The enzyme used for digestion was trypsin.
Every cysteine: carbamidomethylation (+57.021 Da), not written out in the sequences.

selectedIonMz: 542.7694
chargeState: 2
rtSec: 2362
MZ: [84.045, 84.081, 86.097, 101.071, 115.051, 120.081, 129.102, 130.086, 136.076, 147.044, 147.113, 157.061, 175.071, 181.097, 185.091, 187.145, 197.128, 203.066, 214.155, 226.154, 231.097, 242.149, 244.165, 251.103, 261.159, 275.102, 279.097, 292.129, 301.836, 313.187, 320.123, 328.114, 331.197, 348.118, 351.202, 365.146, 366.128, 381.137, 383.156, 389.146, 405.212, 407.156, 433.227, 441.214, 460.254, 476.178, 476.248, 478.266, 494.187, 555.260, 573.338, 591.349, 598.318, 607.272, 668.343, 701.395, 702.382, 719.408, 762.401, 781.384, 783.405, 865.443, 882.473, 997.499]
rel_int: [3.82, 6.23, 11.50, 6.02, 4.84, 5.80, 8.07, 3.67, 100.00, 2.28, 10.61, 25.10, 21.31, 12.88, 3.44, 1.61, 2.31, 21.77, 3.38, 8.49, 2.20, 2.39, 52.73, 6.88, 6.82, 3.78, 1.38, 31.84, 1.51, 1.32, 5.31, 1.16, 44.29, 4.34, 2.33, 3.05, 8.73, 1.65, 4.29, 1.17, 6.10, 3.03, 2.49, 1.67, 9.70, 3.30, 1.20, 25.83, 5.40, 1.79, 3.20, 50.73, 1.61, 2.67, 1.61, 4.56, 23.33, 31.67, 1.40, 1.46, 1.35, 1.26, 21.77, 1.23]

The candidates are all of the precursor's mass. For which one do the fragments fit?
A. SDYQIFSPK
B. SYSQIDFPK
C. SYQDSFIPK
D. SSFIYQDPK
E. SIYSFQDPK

The answer is A.

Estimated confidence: 0.99
Fragment annotation:
84.045 → Q-NH3 immonium
84.081 → K-NH3 immonium
86.097 → L/I immonium
101.071 → Q immonium
120.081 → F immonium
129.102 → y1-H2O
130.086 → y1-NH3
136.076 → Y immonium
147.113 → y1
175.071 → a2
185.091 → int(SP)
203.066 → b2
214.155 → int(QI-CO)
226.154 → y2-H2O
242.149 → int(QI)
244.165 → y2
251.103 → int(DY-CO)
261.159 → int(IF)
279.097 → int(DY)
292.129 → int(YQ)
313.187 → y3-H2O
331.197 → y3
348.118 → b3-H2O
351.202 → y6-H2O++
366.128 → b3
405.212 → int(YQI)
407.156 → int(DYQ)
433.227 → y7-NH3++
460.254 → y4-H2O
476.178 → b4-H2O
476.248 → int(QIFS)
478.266 → y4
494.187 → b4
573.338 → y5-H2O
591.349 → y5
607.272 → b5
701.395 → y6-H2O
702.382 → y6-NH3
719.408 → y6
865.443 → y7-NH3
882.473 → y7
997.499 → y8